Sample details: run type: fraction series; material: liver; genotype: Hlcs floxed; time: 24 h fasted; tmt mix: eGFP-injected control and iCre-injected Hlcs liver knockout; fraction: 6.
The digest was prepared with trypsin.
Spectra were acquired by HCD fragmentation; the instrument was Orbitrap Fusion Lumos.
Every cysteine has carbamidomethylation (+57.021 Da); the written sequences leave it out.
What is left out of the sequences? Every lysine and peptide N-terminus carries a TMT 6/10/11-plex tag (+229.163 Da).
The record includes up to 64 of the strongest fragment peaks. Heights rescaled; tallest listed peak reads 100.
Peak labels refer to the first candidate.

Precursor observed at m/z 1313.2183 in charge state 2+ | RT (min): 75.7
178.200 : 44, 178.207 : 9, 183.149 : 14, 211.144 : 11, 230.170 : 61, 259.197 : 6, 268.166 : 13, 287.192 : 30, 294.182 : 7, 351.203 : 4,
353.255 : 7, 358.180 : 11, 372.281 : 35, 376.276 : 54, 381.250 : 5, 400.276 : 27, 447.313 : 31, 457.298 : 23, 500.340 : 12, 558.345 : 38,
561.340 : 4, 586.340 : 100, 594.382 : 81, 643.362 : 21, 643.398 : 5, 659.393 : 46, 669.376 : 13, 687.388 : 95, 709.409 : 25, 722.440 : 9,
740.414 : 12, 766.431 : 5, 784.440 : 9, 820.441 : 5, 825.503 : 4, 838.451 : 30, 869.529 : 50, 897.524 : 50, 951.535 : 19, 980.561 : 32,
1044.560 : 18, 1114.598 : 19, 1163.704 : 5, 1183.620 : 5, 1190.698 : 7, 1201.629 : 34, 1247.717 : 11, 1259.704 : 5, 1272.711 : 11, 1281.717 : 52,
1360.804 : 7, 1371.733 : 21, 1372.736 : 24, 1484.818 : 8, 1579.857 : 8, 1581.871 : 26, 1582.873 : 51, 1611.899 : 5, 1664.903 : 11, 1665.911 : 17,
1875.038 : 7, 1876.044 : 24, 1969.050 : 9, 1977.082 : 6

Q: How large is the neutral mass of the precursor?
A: It comes to 2624.422 Da, via (m/z − 1.00728) × 2.

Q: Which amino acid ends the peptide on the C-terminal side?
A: Residue: lysine (K).

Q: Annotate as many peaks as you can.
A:
y1 +K: 376.276
y2 +A: 447.313
y3 +F: 594.382
y4 +D: 709.409
y5 +E: 838.451
y6 +I: 951.535
y7 +Y: 1114.598
y8 +S: 1201.629
y10 +GI: 1371.733
y11 +L: 1484.818
y12 +P: 1581.871
b1 +G: 287.192
b2 +I: 400.276
b3 +G: 457.298
b4 +E: 586.340
b5 +T: 687.388
b6 +P: 784.440
b7 +I: 897.524
b8 +M[Oxidation]: 1044.560
y5-18: 820.441
y8-18: 1183.620
y13-64: 1664.903
y15-64: 1875.038
b5-18: 669.376
b6-18: 766.431
b8-64: 980.561
b10-64: 1190.698
b11-64: 1247.717
b12-64: 1360.804
a1: 259.197
a2: 372.281
a4: 558.345
a5: 659.393
a7: 869.529
internal PI-28: 183.149
internal PI: 211.144
internal PLG: 268.166
internal PIM[Oxidation]: 358.180
internal PLGI: 381.250
cleaved tag: 230.170
y10 13C: 1372.736
y13-64 13C: 1665.911

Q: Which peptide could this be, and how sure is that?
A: GIGETPIM[Oxidation]PLGISYIEDFAK
P(correct): 0.99

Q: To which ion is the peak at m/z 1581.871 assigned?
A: m/z 1581.871 is identified as y12, representing the last 12 residues (PLGISYIEDFAK), charge 1+.

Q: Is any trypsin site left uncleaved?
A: Count: 0.

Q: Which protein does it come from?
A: Solute carrier organic anion transporter family member 1A1 (Slco1a1, Q9QXZ6), residues 169 to 188 (not unique: other genes encoding it, 2).

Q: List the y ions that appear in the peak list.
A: y1, y2, y3, y4, y5, y6, y7, y8, y10, y11 and y12.